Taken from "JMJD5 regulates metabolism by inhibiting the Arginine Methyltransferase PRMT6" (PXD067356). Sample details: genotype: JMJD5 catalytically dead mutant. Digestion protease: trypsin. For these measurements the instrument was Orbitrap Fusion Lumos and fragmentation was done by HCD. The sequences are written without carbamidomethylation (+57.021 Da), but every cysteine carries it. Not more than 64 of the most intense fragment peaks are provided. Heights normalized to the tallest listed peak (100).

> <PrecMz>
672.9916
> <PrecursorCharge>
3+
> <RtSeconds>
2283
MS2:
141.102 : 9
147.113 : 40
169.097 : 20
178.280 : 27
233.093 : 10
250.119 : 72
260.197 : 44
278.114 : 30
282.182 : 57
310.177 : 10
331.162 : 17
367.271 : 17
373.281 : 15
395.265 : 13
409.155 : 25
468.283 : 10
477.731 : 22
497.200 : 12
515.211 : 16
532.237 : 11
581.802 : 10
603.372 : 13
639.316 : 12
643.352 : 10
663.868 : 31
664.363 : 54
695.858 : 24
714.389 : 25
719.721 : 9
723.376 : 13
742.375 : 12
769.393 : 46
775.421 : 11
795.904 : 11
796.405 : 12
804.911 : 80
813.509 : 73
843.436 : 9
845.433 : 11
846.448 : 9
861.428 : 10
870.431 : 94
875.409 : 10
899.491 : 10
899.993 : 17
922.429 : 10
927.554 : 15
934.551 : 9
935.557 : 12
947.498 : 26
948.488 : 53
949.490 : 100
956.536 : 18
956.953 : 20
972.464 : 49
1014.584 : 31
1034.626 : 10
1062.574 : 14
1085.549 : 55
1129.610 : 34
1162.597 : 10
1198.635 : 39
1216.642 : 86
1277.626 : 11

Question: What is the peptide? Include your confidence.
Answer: NYMAFLDSQTATFSRHK - 99%

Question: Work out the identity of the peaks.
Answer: [(147.113, "y1+"), (250.119, "a2+"), (278.114, "b2+"), (409.155, "b3+"), (581.802, "y10++"), (639.316, "y11++"), (695.858, "y12++"), (769.393, "y13++"), (775.421, "y6+"), (795.904, "y14-H2O++"), (796.405, "y14-NH3++"), (804.911, "y14++"), (861.428, "y15-H2O++"), (870.431, "y15++"), (947.498, "y8+"), (1162.597, "y10+"), (1277.626, "y11+")]

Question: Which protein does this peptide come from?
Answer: Elongator complex protein 1 (ELP1, O95163, Homo sapiens), residues 1119 to 1135.